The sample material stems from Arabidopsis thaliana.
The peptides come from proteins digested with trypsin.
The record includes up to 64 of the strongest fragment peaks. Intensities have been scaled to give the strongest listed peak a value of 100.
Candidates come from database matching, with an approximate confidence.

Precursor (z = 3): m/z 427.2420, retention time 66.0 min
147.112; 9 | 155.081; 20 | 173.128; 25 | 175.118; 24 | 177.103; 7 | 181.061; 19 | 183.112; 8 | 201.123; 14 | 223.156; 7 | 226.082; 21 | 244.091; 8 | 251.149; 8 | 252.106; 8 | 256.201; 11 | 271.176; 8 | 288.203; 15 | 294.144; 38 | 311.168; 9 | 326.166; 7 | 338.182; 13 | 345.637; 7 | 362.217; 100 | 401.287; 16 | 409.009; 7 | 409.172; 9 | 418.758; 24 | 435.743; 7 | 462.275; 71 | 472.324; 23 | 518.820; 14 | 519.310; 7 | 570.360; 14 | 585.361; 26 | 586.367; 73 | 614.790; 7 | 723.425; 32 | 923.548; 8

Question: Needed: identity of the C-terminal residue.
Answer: Arginine (R).

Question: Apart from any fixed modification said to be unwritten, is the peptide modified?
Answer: No, nothing to report.

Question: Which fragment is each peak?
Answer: 173.13 internal IS-CO, 175.12 y1, 183.11 internal IS-H2O, 201.12 internal IS, 223.16 internal LH-CO, 226.08 b2-H2O, 244.09 b2, 251.15 internal LH, 271.18 y2-NH3, 288.20 y2, 338.18 internal SLH, 362.22 y6 2+, 401.29 y3, 418.76 y7 2+, 462.28 y8 2+, 472.32 y4, 518.82 y9 2+, 586.37 y5, 723.43 y6, 923.55 y8

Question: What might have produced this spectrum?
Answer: ENISLHNALLR
Chance of being right: 99%